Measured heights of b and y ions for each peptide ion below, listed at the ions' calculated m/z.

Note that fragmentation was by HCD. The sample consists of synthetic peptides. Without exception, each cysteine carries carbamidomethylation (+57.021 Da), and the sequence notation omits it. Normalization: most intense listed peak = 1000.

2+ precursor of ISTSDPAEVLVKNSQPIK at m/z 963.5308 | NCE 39
[147.113,403] = y1
[201.123,389] = b2
[260.197,208] = y2
[357.250,1000] = y3
[485.308,83] = y4
[504.230,125] = b5
[572.340,236] = y5
[686.383,431] = y6
[711.919,194] = y13²⁺
[801.362,83] = b8
[814.478,597] = y7
[900.431,111] = b9
[913.547,431] = y8
[1026.631,528] = y9
[1125.699,236] = y10
[1254.742,125] = y11
[1325.779,139] = y12
[1422.832,264] = y13

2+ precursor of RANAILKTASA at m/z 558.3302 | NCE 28
[177.087,250] = y2
[434.772,750] = b8²⁺
[470.290,1000] = b9²⁺
[513.806,500] = b10²⁺
[526.310,750] = b5
[639.394,1000] = b6
[767.489,750] = b7

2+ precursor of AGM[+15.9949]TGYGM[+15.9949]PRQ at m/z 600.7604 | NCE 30
[129.066,88] = b2
[147.076,500] = y1
[276.101,353] = b3
[377.149,132] = b4
[400.230,868] = y3
[434.170,103] = b5
[527.726,294] = b10²⁺
[536.731,162] = y9²⁺
[547.266,147] = y4
[604.287,809] = y5
[767.350,574] = y6
[801.291,59] = b8
[824.372,1000] = y7
[925.420,912] = y8

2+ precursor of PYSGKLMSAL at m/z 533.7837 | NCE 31
[132.102,410] = y1
[203.139,230] = y2
[261.123,500] = b2
[290.171,70] = y3
[348.155,120] = b3
[389.202,40] = b7²⁺
[421.212,50] = y4
[533.272,200] = b5
[534.296,340] = y5
[646.356,150] = b6
[719.412,190] = y7
[777.396,140] = b7
[806.444,1000] = y8
[864.428,110] = b8
[935.466,150] = b9
[969.507,660] = y9

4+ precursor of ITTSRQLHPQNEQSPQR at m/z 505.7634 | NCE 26
[175.119,90] = y1
[200.619,260] = y3²⁺
[215.139,100] = b2
[244.135,70] = y4²⁺
[303.178,80] = y2
[308.164,20] = y5²⁺
[372.685,10] = y6²⁺
[400.230,1000] = y3
[426.230,20] = b11³⁺
[469.244,130] = b12³⁺
[487.262,730] = y4
[511.930,40] = b13³⁺
[540.941,110] = b14³⁺
[542.263,70] = y9²⁺
[568.956,10] = y14³⁺
[581.820,100] = b10²⁺
[602.638,220] = y15³⁺
[615.321,170] = y5
[636.321,360] = y16³⁺
[638.841,420] = b11²⁺
[703.363,600] = b12²⁺
[744.363,20] = y6
[767.392,450] = b13²⁺
[800.462,50] = b7
[810.908,80] = b14²⁺
[858.406,20] = y7
[937.521,190] = b8

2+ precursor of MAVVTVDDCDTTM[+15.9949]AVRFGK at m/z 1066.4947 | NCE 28
[203.085,450] = b2
[302.153,1000] = b3
[351.203,100] = y3
[401.222,450] = b4
[502.269,380] = b5
[507.304,480] = y4
[677.409,90] = y6
[716.365,80] = b7
[815.864,100] = y14²⁺
[866.387,500] = y15²⁺
[915.922,480] = y16²⁺
[925.492,90] = y8
[965.456,210] = y17²⁺
[1026.540,320] = y9
[1141.567,100] = y10
[1301.598,260] = y11
[1416.625,270] = y12
[1531.652,450] = y13

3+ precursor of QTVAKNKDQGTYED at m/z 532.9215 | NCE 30
[134.045,1000] = y1
[230.114,140] = b2
[263.087,130] = y2
[329.182,30] = b3
[400.219,20] = b4
[426.151,30] = y3
[443.243,20] = b8²⁺
[535.783,20] = b10²⁺
[586.307,50] = b11²⁺
[599.273,20] = y10²⁺
[634.791,50] = y11²⁺
[667.839,60] = b12²⁺
[684.326,100] = y12²⁺
[732.360,70] = b13²⁺
[734.849,70] = y13²⁺
[885.479,10] = b8
[1069.443,10] = y9

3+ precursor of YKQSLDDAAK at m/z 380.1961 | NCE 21
[147.113,90] = y1
[202.611,20] = y4²⁺
[218.150,100] = y2
[254.132,50] = b4²⁺
[260.124,70] = y5²⁺
[289.187,200] = y3
[292.166,60] = b2
[310.674,80] = b5²⁺
[316.666,40] = y6²⁺
[360.182,20] = y7²⁺
[368.187,160] = b6²⁺
[404.214,360] = y4
[420.224,30] = b3
[424.211,20] = y8²⁺
[425.701,40] = b7²⁺
[488.259,310] = y9²⁺
[507.256,190] = b4
[519.241,1000] = y5
[620.340,20] = b5
[632.325,40] = y6
[719.357,20] = y7
[847.416,10] = y8

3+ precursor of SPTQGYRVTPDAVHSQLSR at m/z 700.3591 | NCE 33
[175.119,150] = y1
[185.092,210] = b2
[262.151,30] = y2
[286.140,70] = b3
[364.196,910] = y6²⁺
[375.235,60] = y3
[395.696,20] = b7²⁺
[413.730,120] = y7²⁺
[414.198,20] = b4
[445.230,20] = b8²⁺
[449.249,240] = y8²⁺
[495.754,80] = b9²⁺
[503.294,160] = y4
[555.289,230] = y10²⁺
[590.326,1000] = y5
[601.794,130] = b11²⁺
[605.812,20] = y11²⁺
[637.312,160] = b12²⁺
[686.846,30] = b13²⁺
[727.385,910] = y6
[733.397,50] = y13²⁺
[755.376,120] = b14²⁺
[790.384,70] = b7
[798.892,50] = b15²⁺
[814.929,50] = y14²⁺
[826.453,170] = y7
[843.440,450] = y15²⁺
[862.921,20] = b16²⁺
[889.453,30] = b8
[897.490,210] = y8
[907.469,380] = y16²⁺
[919.463,20] = b17²⁺
[957.993,680] = y17²⁺
[962.979,20] = b18²⁺
[990.500,200] = b9
[1012.517,50] = y9
[1109.570,240] = y10
[1202.580,290] = b11
[1210.617,20] = y11
[1273.617,180] = b12
[1372.686,300] = b13

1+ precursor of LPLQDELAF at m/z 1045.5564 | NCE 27
[211.144,140] = b2
[237.123,10] = y2
[324.228,70] = b3
[452.287,290] = b4
[567.314,360] = b5
[696.356,1000] = b6
[722.336,80] = y6
[809.440,660] = b7
[880.477,570] = b8
[932.472,160] = y8

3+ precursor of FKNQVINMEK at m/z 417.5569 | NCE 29
[147.113,370] = y1
[259.640,110] = b4²⁺
[276.155,300] = y2
[390.214,40] = b3
[407.196,330] = y3
[518.272,330] = b4
[521.239,1000] = y4
[552.298,120] = y9²⁺
[617.341,260] = b5
[634.323,930] = y5
[733.391,90] = y6

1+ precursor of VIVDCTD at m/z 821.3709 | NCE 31
[213.160,1000] = b2
[235.092,160] = y2
[312.228,120] = b3
[395.123,290] = y3
[427.255,140] = b4
[510.150,140] = y4
[609.218,80] = y5

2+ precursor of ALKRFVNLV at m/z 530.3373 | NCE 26
[118.086,70] = y1
[185.128,120] = b2
[231.170,190] = y2
[345.213,40] = y3
[358.234,30] = b6²⁺
[415.256,180] = b7²⁺
[438.277,180] = y7²⁺
[469.325,40] = b4
[471.798,1000] = b8²⁺
[494.819,80] = y8²⁺
[616.393,40] = b5
[715.461,320] = b6
[747.451,90] = y6
[829.504,310] = b7
[875.546,180] = y7
[942.588,90] = b8

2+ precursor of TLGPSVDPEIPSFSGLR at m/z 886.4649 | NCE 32
[175.119,40] = y1
[215.139,60] = b2
[272.160,40] = b3
[345.224,20] = y3
[432.257,40] = y4
[551.798,40] = y10²⁺
[555.314,30] = b6
[579.325,20] = y5
[666.357,20] = y6
[670.341,60] = b7
[750.888,60] = y14²⁺
[763.410,660] = y7
[779.399,50] = y15²⁺
[876.494,110] = y8
[1005.536,40] = y9
[1009.520,10] = b10
[1102.589,1000] = y10
[1217.616,290] = y11
[1316.684,50] = y12
[1403.717,30] = y13
[1500.769,20] = y14
[1557.791,30] = y15